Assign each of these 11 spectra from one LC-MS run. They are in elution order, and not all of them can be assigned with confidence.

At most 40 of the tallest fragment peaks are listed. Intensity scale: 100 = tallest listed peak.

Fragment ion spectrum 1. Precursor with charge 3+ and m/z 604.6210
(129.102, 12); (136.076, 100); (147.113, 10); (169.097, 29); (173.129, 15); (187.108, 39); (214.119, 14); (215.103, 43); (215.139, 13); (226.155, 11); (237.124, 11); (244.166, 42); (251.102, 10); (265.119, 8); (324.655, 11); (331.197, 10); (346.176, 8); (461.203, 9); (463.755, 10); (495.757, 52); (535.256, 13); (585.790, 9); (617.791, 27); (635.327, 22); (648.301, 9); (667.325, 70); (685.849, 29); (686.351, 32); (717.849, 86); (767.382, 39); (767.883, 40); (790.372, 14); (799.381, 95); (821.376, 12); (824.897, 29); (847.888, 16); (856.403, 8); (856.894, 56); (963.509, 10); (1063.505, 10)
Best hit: VN[+0.9840]YTVEDIRADGM[+15.9949]SPK [98%]
Identified fragments: 147.113 y1; 244.166 y2; 331.197 y3; 535.256 y5; 495.757 y9++; 617.791 y11++; 667.325 y12++; 717.849 y13++; 799.381 y14++; 856.894 y15++; 215.103 b2; 129.102 y1-H2O; 226.155 y2-H2O; 463.755 y9-CH4SO++; 585.790 y11-CH4SO++; 635.327 y12-CH4SO++; 685.849 y13-CH4SO++; 767.382 y14-CH4SO++; 790.372 y14-H2O++; 824.897 y15-CH4SO++; 847.888 y15-H2O++; 461.203 b4-H2O; 187.108 a2; 237.124 internal YT-CO; 265.119 internal YT; 136.076 immonium Y; 686.351 y13-CH4SO++ M+1; 767.883 y14-CH4SO++ M+1

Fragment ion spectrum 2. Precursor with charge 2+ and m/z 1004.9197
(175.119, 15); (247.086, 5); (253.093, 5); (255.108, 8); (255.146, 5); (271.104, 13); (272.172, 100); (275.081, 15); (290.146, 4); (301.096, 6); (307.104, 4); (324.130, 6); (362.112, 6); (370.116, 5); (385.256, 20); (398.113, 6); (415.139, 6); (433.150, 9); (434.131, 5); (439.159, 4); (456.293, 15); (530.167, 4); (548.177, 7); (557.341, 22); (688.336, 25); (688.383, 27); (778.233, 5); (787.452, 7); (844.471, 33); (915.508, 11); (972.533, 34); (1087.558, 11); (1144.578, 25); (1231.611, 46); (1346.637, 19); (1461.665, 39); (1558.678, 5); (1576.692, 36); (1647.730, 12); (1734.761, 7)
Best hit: GGC[+57.0215]SADN[+0.9840]DSGDGAGVMTAIPR [99%]
Identified fragments: 175.119 y1; 272.172 y2; 385.256 y3; 456.293 y4; 557.341 y5; 688.383 y6; 787.452 y7; 844.471 y8; 915.508 y9; 972.533 y10; 1087.558 y11; 1144.578 y12; 1231.611 y13; 1346.637 y14; 1461.665 y15; 1576.692 y16; 1647.730 y17; 1734.761 y18; 275.081 b3; 362.112 b4; 433.150 b5; 548.177 b6; 778.233 b8; 255.146 y2-NH3; 1558.678 y16-H2O; 415.139 b5-H2O; 530.167 b6-H2O; 247.086 a3; 434.131 internal C[+57.0215]SAD

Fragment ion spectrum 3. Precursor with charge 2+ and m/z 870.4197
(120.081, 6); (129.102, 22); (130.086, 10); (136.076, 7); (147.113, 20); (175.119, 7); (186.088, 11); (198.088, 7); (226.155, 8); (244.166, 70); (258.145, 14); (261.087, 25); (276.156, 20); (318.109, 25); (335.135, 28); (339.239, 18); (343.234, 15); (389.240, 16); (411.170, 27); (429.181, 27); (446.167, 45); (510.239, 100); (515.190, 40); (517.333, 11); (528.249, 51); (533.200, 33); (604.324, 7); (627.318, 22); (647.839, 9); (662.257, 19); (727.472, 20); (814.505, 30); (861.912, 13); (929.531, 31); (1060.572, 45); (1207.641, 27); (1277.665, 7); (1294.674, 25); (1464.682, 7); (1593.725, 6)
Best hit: YN[-17.0265]GQSFMDSPLKIEK [65%]; else YNGQ[-17.0265]SFMDSPLKIEK [10%]
Too few site-determining ions to place the modification firmly.
Identified fragments (first sequence): 147.113 y1; 276.156 y2; 389.240 y3; 517.333 y4; 727.472 y6; 814.505 y7; 929.531 y8; 1060.572 y9; 1207.641 y10; 604.324 y10++; 1294.674 y11; 647.839 y11++; 261.087 b2; 318.109 b3; 446.167 b4; 533.200 b5; 1464.682 b13; 1593.725 b14; 129.102 y1-H2O; 130.086 y1-NH3; 258.145 y2-H2O; 515.190 b5-H2O; 662.257 b6-H2O; 861.912 p-NH3++; 186.088 internal GQ; 339.239 internal PLK; 120.081 immonium F; 136.076 immonium Y

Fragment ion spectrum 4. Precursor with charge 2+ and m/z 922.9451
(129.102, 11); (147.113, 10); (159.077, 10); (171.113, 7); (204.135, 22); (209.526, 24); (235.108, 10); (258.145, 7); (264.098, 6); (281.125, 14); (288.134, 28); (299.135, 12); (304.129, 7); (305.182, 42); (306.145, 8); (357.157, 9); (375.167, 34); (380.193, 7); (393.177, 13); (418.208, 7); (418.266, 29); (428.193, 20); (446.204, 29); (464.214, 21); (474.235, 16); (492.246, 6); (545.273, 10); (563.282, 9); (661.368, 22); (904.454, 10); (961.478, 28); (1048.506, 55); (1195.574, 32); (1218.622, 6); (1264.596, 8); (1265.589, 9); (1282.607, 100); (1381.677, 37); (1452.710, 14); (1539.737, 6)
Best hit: ASFSAVSFSGNEGWITGK [99%]
Identified fragments: 147.113 y1; 204.135 y2; 305.182 y3; 418.266 y4; 661.368 y6; 904.454 y8; 961.478 y9; 1048.506 y10; 1195.574 y11; 1282.607 y12; 1381.677 y13; 1452.710 y14; 1539.737 y15; 159.077 b2; 306.145 b3; 393.177 b4; 464.214 b5; 563.282 b6; 129.102 y1-H2O; 1264.596 y12-H2O; 1265.589 y12-NH3; 288.134 b3-H2O; 375.167 b4-H2O; 446.204 b5-H2O; 545.273 b6-H2O; 171.113 internal AV; 235.108 internal SF; 258.145 internal SAV

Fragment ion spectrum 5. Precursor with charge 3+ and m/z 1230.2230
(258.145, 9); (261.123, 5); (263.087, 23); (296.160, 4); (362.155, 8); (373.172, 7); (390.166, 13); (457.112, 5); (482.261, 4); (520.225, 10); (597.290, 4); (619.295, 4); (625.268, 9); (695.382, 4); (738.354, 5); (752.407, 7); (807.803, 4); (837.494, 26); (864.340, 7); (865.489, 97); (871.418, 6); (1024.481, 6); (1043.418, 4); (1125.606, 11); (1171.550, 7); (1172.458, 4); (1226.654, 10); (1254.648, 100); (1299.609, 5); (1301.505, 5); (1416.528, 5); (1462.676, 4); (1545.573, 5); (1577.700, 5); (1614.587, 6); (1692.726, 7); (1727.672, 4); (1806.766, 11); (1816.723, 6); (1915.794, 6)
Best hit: [+26.0157]-RLAEAQGIPYEPPTSVDDTDDEEDESLAVSAVDE [35%]
Identified fragments: 263.087 y2; 362.155 y3; 520.225 y5; 619.295 y6; 695.382 b6; 752.407 b7; 865.489 b8; 1125.606 b10; 1254.648 b11; 837.494 a8; 1226.654 a11; 258.145 internal AVS; 261.123 internal PY; 296.160 internal PPT; 373.172 internal SAVD; 390.166 internal PYE; 482.261 internal PPTSV; 597.290 internal PPTSVD

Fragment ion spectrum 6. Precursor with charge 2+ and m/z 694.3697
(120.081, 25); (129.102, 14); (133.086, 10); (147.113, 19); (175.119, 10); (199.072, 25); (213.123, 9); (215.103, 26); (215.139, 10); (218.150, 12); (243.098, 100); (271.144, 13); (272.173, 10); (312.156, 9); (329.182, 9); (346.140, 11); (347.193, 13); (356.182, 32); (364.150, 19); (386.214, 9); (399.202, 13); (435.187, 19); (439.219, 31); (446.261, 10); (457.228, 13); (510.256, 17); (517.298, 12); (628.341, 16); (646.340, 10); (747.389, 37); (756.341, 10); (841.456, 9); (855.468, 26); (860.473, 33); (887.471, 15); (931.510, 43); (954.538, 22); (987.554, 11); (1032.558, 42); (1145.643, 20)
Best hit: [+26.0157]-TDLTALTEAVEAK [85%]
Identified fragments: 147.113 y1; 218.150 y2; 347.193 y3; 446.261 y4; 517.298 y5; 646.340 y6; 747.389 y7; 860.473 y8; 931.510 y9; 1032.558 y10; 1145.643 y11; 243.098 b2; 356.182 b3; 457.228 b4; 129.102 y1-H2O; 329.182 y3-H2O; 439.219 b4-H2O; 510.256 b5-H2O; 215.103 a2; 215.139 internal LT

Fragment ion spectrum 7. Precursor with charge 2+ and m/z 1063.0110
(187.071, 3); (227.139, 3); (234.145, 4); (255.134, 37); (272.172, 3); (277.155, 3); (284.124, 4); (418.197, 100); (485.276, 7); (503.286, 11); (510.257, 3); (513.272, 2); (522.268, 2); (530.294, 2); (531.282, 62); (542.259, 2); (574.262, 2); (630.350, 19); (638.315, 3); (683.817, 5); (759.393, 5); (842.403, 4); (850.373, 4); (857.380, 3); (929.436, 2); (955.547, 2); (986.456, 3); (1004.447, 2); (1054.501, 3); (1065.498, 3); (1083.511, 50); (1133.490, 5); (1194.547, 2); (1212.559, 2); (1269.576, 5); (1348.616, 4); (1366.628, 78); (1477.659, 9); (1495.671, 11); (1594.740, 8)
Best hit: [+26.0157]-IDYIVEPGEPGSGFQFESK [90%]
Identified fragments: 234.145 y2; 510.257 y4; 638.315 y5; 842.403 y7; 929.436 y8; 986.456 y9; 1083.511 y10; 542.259 y10++; 1212.559 y11; 1269.576 y12; 1366.628 y13; 683.817 y13++; 1495.671 y14; 1594.740 y15; 255.134 b2; 418.197 b3; 531.282 b4; 630.350 b5; 759.393 b6; 1065.498 y10-H2O; 1194.547 y11-H2O; 1348.616 y13-H2O; 1477.659 y14-H2O; 513.272 b4-H2O; 227.139 a2; 503.286 a4; 1054.501 p-NH3++; 187.071 internal GE; 277.155 internal YI; 284.124 internal EPG; 574.262 internal PGSGFQ

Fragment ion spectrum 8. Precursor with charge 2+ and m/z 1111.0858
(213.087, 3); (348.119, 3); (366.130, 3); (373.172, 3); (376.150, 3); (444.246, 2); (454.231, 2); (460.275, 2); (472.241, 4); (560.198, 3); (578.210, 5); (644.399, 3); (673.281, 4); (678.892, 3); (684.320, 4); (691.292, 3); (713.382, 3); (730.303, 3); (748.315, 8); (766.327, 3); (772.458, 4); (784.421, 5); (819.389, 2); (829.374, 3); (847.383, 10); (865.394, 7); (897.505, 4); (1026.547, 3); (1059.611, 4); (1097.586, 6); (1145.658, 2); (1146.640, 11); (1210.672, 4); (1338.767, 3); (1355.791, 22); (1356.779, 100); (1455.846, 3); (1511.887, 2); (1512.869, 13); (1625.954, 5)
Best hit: ETYN[+0.9840]SLGVPISSTVQAIQ[+0.9840]AIK [85%]
Identified fragments: 460.275 y4; 644.399 y6; 772.458 y7; 1059.611 y10; 1146.640 y11; 1356.779 y13; 678.892 y13++; 1455.846 y14; 1512.869 y15; 1625.954 y16; 766.327 b7; 865.394 b8; 1338.767 y13-H2O; 213.087 b2-H2O; 376.150 b3-H2O; 578.210 b5-H2O; 691.292 b6-H2O; 748.315 b7-H2O; 847.383 b8-H2O; 348.119 internal YN[+0.9840]S-H2O; 366.130 internal YN[+0.9840]S; 373.172 internal N[+0.9840]SLG

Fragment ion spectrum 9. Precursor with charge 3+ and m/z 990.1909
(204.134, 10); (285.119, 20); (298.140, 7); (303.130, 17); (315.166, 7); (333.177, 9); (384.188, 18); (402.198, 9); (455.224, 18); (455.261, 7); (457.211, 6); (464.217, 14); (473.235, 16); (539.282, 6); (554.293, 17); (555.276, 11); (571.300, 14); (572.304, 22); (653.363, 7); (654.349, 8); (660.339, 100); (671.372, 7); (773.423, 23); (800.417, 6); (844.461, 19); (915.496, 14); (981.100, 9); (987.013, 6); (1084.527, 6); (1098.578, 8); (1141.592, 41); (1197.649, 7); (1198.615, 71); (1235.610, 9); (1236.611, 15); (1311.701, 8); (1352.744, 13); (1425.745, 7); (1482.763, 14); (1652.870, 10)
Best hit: SNTVAVVTDGSAVLGLGNLGPEAALPVMEGK picked at isotope +2 [99%]
Identified fragments: 204.134 y2; 333.177 y3; 464.217 y4; 660.339 y6; 773.423 y7; 844.461 y8; 915.496 y9; 1141.592 y11; 571.300 y11++; 1198.615 y12; 1311.701 y13; 1425.745 y14; 1482.763 y15; 1652.870 y17; 303.130 b3; 402.198 b4; 473.235 b5; 572.304 b6; 671.372 b7; 315.166 y3-H2O; 285.119 b3-H2O; 384.188 b4-H2O; 455.224 b5-H2O; 554.293 b6-H2O; 555.276 b6-NH3; 653.363 b7-H2O; 654.349 b7-NH3; 1084.527 b12-H2O; 298.140 internal PEA; 457.211 internal PVME

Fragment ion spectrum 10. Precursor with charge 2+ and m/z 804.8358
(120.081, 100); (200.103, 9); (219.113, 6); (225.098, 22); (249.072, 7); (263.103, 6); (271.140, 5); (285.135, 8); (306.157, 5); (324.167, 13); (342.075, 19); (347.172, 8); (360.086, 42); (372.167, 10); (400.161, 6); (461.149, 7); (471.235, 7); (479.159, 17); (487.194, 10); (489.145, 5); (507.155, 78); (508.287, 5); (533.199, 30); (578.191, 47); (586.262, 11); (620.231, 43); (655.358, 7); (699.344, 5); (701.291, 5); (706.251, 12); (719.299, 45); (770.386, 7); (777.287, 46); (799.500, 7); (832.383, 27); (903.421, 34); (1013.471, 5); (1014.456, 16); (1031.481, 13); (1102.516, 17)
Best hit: C[+39.9949]SEFAQAIVSHFDD [70%]
Identified fragments: 249.072 y2; 533.199 y4; 620.231 y5; 719.299 y6; 832.383 y7; 903.421 y8; 1031.481 y9; 1102.516 y10; 360.086 b3; 507.155 b4; 578.191 b5; 706.251 b6; 777.287 b7; 701.291 y6-H2O; 1013.471 y9-H2O; 1014.456 y9-NH3; 342.075 b3-H2O; 489.145 b4-H2O; 479.159 a4; 200.103 internal AQ; 219.113 internal FA; 225.098 internal SH; 263.103 internal FD; 271.140 internal AQA; 285.135 internal HF; 306.157 internal VSH-H2O; 324.167 internal VSH; 347.172 internal FAQ; 372.167 internal SHF; 400.161 internal HFD; 471.235 internal VSHF; 487.194 internal SHFD; 120.081 immonium F

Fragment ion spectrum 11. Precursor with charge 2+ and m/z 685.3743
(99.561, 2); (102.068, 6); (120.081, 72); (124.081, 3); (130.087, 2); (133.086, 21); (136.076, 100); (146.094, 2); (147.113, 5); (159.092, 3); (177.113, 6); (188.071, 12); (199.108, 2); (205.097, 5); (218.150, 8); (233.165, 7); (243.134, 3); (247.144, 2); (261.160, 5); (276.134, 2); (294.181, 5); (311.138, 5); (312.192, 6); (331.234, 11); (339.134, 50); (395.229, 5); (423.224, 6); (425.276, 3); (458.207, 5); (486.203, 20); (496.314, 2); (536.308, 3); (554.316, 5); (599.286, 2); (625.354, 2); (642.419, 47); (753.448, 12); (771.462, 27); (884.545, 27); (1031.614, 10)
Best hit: [+27.9949]-FYFLEPTILAK [85%]
Identified fragments: 147.113 y1; 218.150 y2; 331.234 y3; 642.419 y6; 771.462 y7; 884.545 y8; 1031.614 y9; 339.134 b2; 486.203 b3; 599.286 b4; 130.087 y1-NH3; 753.448 y7-H2O; 311.138 a2; 458.207 a3; 199.108 internal PT; 233.165 internal FL-CO; 243.134 internal LE; 261.160 internal FL; 294.181 internal PTI-H2O; 312.192 internal PTI; 425.276 internal PTIL; 496.314 internal PTILA; 120.081 immonium F; 136.076 immonium Y

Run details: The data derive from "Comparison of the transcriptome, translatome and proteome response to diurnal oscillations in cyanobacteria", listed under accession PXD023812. This sample is of Synechocystis sp. PCC 6803 substr. GT-I origin. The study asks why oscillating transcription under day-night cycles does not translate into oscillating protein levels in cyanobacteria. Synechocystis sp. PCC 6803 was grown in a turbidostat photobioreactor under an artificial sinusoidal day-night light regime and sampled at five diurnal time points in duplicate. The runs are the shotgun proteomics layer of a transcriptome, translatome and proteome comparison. Sample details: strain: PCC 6803 substrain GT-I; material: cells; medium: BG-11; setting: turbidostat photobioreactor, artificial day-night light regime, 7% CO2. The digesting enzyme was trypsin. The measurements used Q Exactive HF as the mass spectrometer and HCD for fragmentation.